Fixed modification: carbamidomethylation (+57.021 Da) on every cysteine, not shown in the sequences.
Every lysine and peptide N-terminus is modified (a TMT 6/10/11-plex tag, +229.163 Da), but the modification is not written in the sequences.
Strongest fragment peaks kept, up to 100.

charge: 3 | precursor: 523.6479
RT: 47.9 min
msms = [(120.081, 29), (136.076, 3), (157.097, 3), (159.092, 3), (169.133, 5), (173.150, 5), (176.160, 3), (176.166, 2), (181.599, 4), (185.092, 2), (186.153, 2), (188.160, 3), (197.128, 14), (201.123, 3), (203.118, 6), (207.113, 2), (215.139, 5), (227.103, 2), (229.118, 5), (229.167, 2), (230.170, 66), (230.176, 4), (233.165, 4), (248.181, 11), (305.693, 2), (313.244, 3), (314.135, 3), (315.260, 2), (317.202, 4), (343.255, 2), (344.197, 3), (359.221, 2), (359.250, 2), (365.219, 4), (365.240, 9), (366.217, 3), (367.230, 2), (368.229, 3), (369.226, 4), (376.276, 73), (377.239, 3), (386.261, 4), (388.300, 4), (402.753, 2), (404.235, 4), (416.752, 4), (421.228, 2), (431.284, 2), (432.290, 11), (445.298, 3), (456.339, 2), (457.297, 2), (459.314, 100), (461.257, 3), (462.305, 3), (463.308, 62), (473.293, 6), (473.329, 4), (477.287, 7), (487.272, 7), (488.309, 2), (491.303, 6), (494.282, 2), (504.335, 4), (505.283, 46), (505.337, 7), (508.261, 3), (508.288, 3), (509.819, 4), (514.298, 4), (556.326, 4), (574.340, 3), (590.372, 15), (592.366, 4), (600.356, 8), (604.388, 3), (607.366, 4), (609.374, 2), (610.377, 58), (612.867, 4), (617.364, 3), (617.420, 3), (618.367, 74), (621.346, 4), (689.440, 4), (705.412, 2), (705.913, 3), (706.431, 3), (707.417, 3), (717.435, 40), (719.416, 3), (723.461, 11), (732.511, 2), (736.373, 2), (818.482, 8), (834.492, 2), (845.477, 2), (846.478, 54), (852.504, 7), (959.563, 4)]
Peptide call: SSTIVEIFSK
Confidence: 99%
Modifications: only the fixed ones | Chemical formula: C66[13C]8H123N13[15N]2O21 | Error: -0.5 ppm | Intensity explained: 65%
Interpreted peaks: 618.37 is b4, 376.28 is y1, 230.17 is whole tag, 463.31 is y2, 610.38 is y3, 846.48 is b6, 505.28 is b3, 717.44 is b5, 120.08 is immonium F, 590.37 is a4, 197.13 is internal TI-H2O, 723.46 is y4, 818.48 is a6, 600.36 is b4-H2O, 477.29 is a3, 852.50 is y5, 487.27 is b3-H2O, 229.12 is internal VE, 215.14 is internal TI, 592.37 is y3-H2O, 404.24 is b2, 317.20 is b1, 689.44 is a5, 959.56 is b7, 201.12 is internal VE-CO, 445.30 is y2-H2O, 706.43 is y4-NH3, 834.49 is y5-H2O, 359.25 is y1-NH3, 305.69 is y3++

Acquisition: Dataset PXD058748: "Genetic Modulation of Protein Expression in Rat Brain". Derived from Rattus norvegicus. Experimental condition: material: whole brain. Peptides were produced with trypsin as the protease. Precursors were fragmented using HCD; instrument: Orbitrap Fusion.